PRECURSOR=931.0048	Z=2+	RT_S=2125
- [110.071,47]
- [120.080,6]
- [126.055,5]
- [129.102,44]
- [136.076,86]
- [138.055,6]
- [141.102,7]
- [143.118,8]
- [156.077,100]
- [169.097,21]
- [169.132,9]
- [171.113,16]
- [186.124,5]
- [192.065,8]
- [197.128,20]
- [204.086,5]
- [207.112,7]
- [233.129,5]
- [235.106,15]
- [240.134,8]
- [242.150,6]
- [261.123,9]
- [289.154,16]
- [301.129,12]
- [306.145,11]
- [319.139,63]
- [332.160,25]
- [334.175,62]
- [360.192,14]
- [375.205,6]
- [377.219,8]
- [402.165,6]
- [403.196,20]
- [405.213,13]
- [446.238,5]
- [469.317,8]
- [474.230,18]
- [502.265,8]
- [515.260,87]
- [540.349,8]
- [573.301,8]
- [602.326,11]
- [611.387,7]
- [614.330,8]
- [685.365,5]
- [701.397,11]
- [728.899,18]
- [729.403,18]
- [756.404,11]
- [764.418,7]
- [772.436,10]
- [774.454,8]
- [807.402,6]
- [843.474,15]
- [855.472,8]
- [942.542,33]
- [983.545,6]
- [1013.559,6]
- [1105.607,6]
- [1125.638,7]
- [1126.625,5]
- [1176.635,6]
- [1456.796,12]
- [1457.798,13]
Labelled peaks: 156.08 [y1 +H], 319.14 [y2 +Y], 515.26 [y4 +PV], 614.33 [y5 +V], 685.37 [y6 +A], 756.40 [y7 +A], 855.47 [y8 +V], 1125.64 [y11 +AAK], 1456.80 [y14 +PAY], 728.90 [y14++], 764.42 [y15++ +A], 171.11 [b2 +VA], 334.18 [b3 +Y], 405.21 [b4 +A], 502.27 [b5 +P], 573.30 [b6 +A], 807.40 [b8 +YA], 1105.61 [b11 +AKV], 1176.64 [b12 +A], 301.13 [y2-H2O], 143.12 [a2], 377.22 [a4], 141.10 [AP-CO internal], 169.10 [AP internal], 169.13 [VP-CO internal], 197.13 [VP internal], 207.11 [AY-CO internal], 235.11 [AY internal], 240.13 [APA internal], 242.15 [VAA internal], 306.15 [AYA internal], 332.16 [YAP internal], 360.19 [PVY internal], 403.20 [AYAP internal], 474.23 [PAYAA internal], 602.33 [PAYAAK internal], 110.07 [H immonium], 136.08 [Y immonium], 729.40 [y14++ M+1], 1457.80 [y14 M+1]
Call: VAYAPAYAAKVAAVPVYH (99%)
Monoisotopic mass: 1859.9934 Da
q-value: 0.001
Protein: Cuticle protein 7-like (LOC103519424, A0A1S3DIR9)
Protein's organism: Diaphorina citri
Precursor neutral mass: 1859.995 Da
Residues whose order the peaks leave open: V1-A2, A9-K10, P15-V16

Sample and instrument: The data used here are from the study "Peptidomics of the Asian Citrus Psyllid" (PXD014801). Species: Diaphorina citri. Digestion protocol: none (no protease). Instrument = Orbitrap Fusion Lumos.